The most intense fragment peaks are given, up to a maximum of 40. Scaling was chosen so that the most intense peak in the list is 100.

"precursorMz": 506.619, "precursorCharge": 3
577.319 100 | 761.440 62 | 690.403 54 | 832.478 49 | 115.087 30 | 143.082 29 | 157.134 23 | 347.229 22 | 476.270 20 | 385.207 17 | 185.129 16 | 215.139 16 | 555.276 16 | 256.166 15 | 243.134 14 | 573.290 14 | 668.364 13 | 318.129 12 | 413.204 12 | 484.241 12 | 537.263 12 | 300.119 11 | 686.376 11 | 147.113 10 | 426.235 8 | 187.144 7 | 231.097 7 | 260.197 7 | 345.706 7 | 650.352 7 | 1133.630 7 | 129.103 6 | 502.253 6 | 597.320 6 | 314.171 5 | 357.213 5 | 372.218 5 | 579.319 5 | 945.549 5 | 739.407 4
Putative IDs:
1) AALESTLAAITESLK | 99%
Elemental formula: C66H116N16O24
Calculated mass: 1516.8348 Da
Matched intensity: 88%
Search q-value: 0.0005
Measured neutral mass: 1516.835 Da
Ion assignments: {"y5": 577.319, "y7": 761.440, "y6": 690.403, "y8": 832.478, "a2": 115.087, "b2": 143.082, "internal AL-CO": 157.134, "y3": 347.229, "y4": 476.270, "b4": 385.207, "internal AL": 185.129, "internal TL": 215.139, "b6-H2O": 555.276, "b3": 256.166, "internal LE": 243.134, "b6": 573.290, "b7-H2O": 668.364, "internal EST": 318.129, "internal EST-H2O": 300.119, "b7": 686.376, "y1": 147.113, "internal TL-CO": 187.144, "internal TE": 231.097, "y2": 260.197, "y6 2+": 345.706, "y1-H2O": 129.103, "internal ALE": 314.171, "a4": 357.213, "y7-H2O 2+": 372.218}

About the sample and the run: The proteins had been digested by trypsin. Instrument of acquisition: Q Exactive.